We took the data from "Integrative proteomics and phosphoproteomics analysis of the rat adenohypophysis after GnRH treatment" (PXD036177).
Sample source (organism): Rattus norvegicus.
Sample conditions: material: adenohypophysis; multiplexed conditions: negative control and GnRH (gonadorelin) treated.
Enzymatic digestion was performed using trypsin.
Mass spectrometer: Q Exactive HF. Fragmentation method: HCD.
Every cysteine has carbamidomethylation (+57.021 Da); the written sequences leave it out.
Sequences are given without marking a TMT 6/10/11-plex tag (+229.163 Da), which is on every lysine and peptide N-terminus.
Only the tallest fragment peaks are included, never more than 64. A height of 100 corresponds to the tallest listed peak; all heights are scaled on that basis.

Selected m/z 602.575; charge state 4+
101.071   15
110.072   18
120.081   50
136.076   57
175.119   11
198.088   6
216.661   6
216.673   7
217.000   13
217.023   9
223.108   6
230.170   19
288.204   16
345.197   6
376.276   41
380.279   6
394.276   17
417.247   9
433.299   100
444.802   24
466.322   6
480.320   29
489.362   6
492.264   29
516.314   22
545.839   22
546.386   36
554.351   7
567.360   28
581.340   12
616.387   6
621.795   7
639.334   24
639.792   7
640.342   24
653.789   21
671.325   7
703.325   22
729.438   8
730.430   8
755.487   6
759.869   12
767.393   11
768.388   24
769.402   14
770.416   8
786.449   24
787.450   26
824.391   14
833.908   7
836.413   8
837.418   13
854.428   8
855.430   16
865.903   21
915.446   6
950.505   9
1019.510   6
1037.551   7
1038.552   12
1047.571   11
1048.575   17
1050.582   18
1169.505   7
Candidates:
1. GSNDM(ox)QYQHVIETLIGK 99%
Mods: oxidation on M5
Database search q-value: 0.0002
Order not shown by the fragments: G1-Q8, T13-L14
Peaks accounted for: [(101.071, "Imm-Q"), (110.072, "Imm-H"), (136.076, "Imm-Y"), (230.170, "cleaved tag"), (376.276, "y1"), (433.299, "y2"), (546.386, "y3"), (653.789, "b9++"), (703.325, "b10++"), (759.869, "b11++"), (824.391, "b12++"), (865.903, "b13-H2O++"), (1169.505, "b8")]